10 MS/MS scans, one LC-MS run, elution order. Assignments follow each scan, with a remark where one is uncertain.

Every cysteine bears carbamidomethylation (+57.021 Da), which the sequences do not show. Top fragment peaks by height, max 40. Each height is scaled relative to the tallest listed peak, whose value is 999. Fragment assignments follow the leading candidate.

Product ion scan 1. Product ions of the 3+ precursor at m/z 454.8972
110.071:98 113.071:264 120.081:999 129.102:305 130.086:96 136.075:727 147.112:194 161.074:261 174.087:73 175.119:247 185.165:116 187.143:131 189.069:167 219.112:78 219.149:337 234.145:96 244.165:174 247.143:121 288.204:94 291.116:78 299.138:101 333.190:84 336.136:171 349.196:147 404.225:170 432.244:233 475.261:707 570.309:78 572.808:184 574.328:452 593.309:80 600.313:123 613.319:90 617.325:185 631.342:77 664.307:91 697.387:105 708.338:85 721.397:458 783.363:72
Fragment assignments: 147.112 -> y1 +K, 234.145 -> y2 +S, 432.244 -> y4 +PT, 783.363 -> b6, 129.102 -> y1-H2O, 130.086 -> y1-NH3, 299.138 -> a2, 120.081 -> imm. F, 136.075 -> imm. Y
First choice: YYDKNVFPTSK with an M+1 precursor - 80%

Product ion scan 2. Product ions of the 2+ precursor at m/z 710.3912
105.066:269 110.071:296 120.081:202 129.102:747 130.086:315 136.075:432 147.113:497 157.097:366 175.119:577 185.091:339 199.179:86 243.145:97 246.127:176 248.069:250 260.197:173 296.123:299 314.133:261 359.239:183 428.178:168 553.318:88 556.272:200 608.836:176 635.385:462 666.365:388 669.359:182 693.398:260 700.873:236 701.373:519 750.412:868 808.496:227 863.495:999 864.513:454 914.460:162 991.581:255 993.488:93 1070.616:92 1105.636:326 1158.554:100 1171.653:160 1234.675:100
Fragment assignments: 175.119 -> y1 +R, 359.239 -> y3 +AI, 635.385 -> y5 +YI, 750.412 -> y6 +D, 863.495 -> y7 +I, 991.581 -> y8 +K, 1105.636 -> y9 +N, 553.318 -> y9²⁺, 1234.675 -> y10 +E, 666.365 -> y11²⁺ +P, 185.091 -> b2 +SP, 314.133 -> b3 +E, 428.178 -> b4 +N, 556.272 -> b5 +K, 669.359 -> b6 +I, 608.836 -> y10-H2O²⁺, 296.123 -> b3-H2O, 157.097 -> a2, 700.873 -> precursor-H2O²⁺, 701.373 -> precursor-NH3²⁺, 243.145 -> internal NK, 136.075 -> imm. Y
First choice: SPENKIDYIAIR with an M+1 precursor - 99%
Modified residues: none | Elemental formula: C63H103N17O20 | Matched intensity: 62%

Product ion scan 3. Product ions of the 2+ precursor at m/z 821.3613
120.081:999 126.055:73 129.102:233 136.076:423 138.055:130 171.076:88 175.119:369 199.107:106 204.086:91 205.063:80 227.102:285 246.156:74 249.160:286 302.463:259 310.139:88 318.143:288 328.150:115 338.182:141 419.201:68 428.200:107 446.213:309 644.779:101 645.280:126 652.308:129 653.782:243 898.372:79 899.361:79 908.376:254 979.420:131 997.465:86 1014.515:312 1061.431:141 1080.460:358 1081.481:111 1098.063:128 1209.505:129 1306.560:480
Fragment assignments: 175.119 -> y1 +R, 246.156 -> y2 +A, 908.376 -> y7, 979.420 -> y8 +A, 1080.460 -> y9 +T, 1209.505 -> y10 +E, 1306.560 -> y11 +P, 653.782 -> y11²⁺, 446.213 -> y3-H2O, 644.779 -> y11-H2O²⁺, 171.076 -> b2-H2O, 318.143 -> b3-H2O, 645.280 -> b6-H2O, 199.107 -> internal PE-CO, 227.102 -> internal PE, 310.139 -> internal PET-H2O, 328.150 -> internal PET, 120.081 -> imm. F
First choice: STFPETASNNEW(+31.99)AR - 85%
Modified residues: dioxidation on W12 | Elemental formula: C69H100N20O27 | Matched intensity: 61%

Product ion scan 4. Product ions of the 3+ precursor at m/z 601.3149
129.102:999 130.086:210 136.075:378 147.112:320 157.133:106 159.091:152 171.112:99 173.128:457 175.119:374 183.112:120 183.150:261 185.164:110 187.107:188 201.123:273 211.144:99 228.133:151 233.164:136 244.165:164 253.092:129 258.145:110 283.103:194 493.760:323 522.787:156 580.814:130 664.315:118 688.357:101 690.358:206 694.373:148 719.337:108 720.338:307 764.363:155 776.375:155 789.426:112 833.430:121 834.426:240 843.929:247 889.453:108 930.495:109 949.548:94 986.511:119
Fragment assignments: 147.112 -> y1 +K, 930.495 -> y9, 694.373 -> y13²⁺, 129.102 -> y1-H2O, 130.086 -> y1-NH3, 258.145 -> y2-NH3, 283.103 -> b3-H2O
First choice: EGNISELKADVDGVVQK with an M+1 precursor - 60%; alternatively SEEIERLILNNENTK - 5%

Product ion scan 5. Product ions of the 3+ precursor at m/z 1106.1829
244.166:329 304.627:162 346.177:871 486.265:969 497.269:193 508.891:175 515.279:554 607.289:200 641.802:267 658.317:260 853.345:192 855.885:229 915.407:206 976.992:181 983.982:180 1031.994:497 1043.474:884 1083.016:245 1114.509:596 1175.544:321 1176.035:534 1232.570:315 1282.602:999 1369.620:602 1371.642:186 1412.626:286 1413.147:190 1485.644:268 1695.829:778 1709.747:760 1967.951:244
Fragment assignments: 486.265 -> y5, 658.317 -> y7 +GD, 915.407 -> y9 +QE, 1043.474 -> y11 +GA, 1114.509 -> y12 +A, 1282.602 -> y14 +PA, 641.802 -> y14²⁺, 1369.620 -> y15 +S, 1709.747 -> y19, 1031.994 -> y22²⁺ +PKQ, 1175.544 -> y25²⁺ +GET, 346.177 -> b3 +VVM(+15.99), 607.289 -> b5 +FN, 853.345 -> b7 +MD
First choice: VVM(+15.99)FNMDIGETPKQPGADSPAAGAQEGDGPNAK with an M+1 precursor - 85%
Modified residues: oxidation on M3 | Elemental formula: C139H219N39O51S2 | Matched intensity: 60%

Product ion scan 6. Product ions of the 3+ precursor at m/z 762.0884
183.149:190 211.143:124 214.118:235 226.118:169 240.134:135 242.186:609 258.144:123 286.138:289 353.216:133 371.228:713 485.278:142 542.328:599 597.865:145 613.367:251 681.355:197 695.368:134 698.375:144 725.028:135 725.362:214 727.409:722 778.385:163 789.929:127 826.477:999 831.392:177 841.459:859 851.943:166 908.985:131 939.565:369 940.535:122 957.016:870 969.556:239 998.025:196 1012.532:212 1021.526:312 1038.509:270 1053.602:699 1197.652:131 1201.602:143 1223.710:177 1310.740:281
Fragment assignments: 841.459 -> y7, 969.556 -> y8 +K, 485.278 -> y8²⁺, 1197.652 -> y10 +DI, 851.943 -> y14²⁺, 957.016 -> y16²⁺ +PI, 1021.526 -> y17²⁺ +E, 681.355 -> y17³⁺, 242.186 -> b2 +LK, 371.228 -> b3 +E, 1201.602 -> b10, 258.144 -> y2-NH3, 1012.532 -> y17-H2O²⁺, 353.216 -> b3-H2O
First choice: LKEPIEFTQDIKPVCLPQK with an M+1 precursor - 90%
Modified residues: only the fixed ones | Elemental formula: C104H171N25O30S | Matched intensity: 40%

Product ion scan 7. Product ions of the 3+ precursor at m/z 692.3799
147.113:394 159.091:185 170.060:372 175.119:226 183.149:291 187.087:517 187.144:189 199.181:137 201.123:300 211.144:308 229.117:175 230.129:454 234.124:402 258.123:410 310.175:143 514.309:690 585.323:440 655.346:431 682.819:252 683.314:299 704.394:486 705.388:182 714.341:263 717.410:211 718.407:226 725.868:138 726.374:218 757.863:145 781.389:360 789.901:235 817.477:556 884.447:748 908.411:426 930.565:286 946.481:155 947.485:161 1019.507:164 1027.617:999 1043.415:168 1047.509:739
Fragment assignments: 147.113 -> y1 +K, 704.394 -> y6, 817.477 -> y7 +L, 930.565 -> y8 +L, 1027.617 -> y9 +P, 514.309 -> y9²⁺, 714.341 -> b8, 884.447 -> b10 +LG, 1047.509 -> b11 +Y
First choice: KEGGLGGDLGYPLLSDLNKK with an M+1 precursor - 90%
Modified residues: none | Elemental formula: C92H152N24O30 | Matched intensity: 38%

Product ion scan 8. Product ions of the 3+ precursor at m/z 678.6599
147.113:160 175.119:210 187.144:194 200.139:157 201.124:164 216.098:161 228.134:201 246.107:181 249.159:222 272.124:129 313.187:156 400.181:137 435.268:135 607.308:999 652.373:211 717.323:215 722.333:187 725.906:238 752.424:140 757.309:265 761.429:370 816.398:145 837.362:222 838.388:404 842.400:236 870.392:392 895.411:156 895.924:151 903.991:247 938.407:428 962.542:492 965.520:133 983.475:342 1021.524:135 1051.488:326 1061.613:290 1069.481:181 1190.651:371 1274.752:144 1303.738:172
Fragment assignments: 147.113 -> y1 +K, 607.308 -> y5, 722.333 -> y6 +D, 837.362 -> y7 +D, 938.407 -> y8 +T, 1051.488 -> y9 +L, 838.388 -> y14²⁺, 246.107 -> b3 +SGT, 757.309 -> b7, 870.392 -> b8 +I, 983.475 -> b9 +L, 200.139 -> y2-H2O, 201.124 -> y2-NH3, 842.400 -> a8, 228.134 -> internal NI
First choice: SGTIFDNILLTDDPEYAK, carrying a sodium ion in place of a proton (+21.982 Da) at an undetermined site - 90%

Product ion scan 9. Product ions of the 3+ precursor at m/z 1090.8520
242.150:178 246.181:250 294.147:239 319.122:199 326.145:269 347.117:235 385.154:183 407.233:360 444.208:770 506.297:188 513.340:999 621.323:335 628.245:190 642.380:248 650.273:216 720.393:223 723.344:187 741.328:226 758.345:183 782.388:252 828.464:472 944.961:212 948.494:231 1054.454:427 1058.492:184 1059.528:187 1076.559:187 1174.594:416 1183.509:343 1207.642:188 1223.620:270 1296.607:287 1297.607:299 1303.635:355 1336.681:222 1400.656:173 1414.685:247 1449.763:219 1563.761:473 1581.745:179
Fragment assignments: 294.147 -> y2 +M(+15.99)K, 407.233 -> y3 +L, 506.297 -> y4 +V, 621.323 -> y5 +D, 720.393 -> y6 +V, 948.494 -> y8 +DI, 1076.559 -> y9 +Q, 1223.620 -> y10 +F, 1563.761 -> y13 +PNE, 782.388 -> y13²⁺, 944.961 -> y16²⁺ +PNN, 758.345 -> b6, 1059.528 -> y9-NH3, 385.154 -> b3-NH3, 628.245 -> b5-NH3, 741.328 -> b6-NH3, 326.145 -> internal PNN
First choice: QCIDQIQGGFFSPNNPNEFQDIVDVLM(+15.99)K with an M+1 precursor - 90%
Modified residues: oxidation on M27 | Elemental formula: C143H217N37O47S2 | Matched intensity: 37%

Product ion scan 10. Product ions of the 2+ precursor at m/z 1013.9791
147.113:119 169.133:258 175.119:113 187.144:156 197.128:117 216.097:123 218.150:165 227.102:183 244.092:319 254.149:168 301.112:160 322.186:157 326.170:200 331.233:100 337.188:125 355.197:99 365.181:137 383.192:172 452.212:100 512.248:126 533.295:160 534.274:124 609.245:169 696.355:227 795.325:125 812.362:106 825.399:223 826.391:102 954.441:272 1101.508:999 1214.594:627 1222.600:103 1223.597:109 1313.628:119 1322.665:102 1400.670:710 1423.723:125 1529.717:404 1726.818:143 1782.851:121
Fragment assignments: 147.113 -> y1 +K, 218.150 -> y2 +A, 331.233 -> y3 +I, 533.295 -> y5 +SD, 696.355 -> y6 +Y, 825.399 -> y7 +E, 954.441 -> y8 +E, 1101.508 -> y9 +F, 1214.594 -> y10 +I, 1400.670 -> y11 +W, 1529.717 -> y12 +E, 1782.851 -> y15 +GPV, 244.092 -> b2 +NE, 301.112 -> b3 +G, 812.362 -> b7, 609.245 -> b6-NH3, 795.325 -> b7-NH3, 216.097 -> a2, 169.133 -> internal PV-CO, 197.128 -> internal PV, 254.149 -> internal GPV, 326.170 -> internal PVE, 383.192 -> internal EGPV, 512.248 -> internal PVEW
First choice: NEGPVEWIFEEYSDIAK with an M+1 precursor - 99%
Modified residues: none | Elemental formula: C93H132N20O31 | Matched intensity: 76%

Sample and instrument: Sample species: Nasonia vitripennis. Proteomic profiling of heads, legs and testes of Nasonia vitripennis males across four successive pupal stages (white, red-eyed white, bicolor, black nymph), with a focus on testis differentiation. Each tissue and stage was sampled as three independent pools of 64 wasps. enzyme=trypsin. Measured on Q Exactive HF.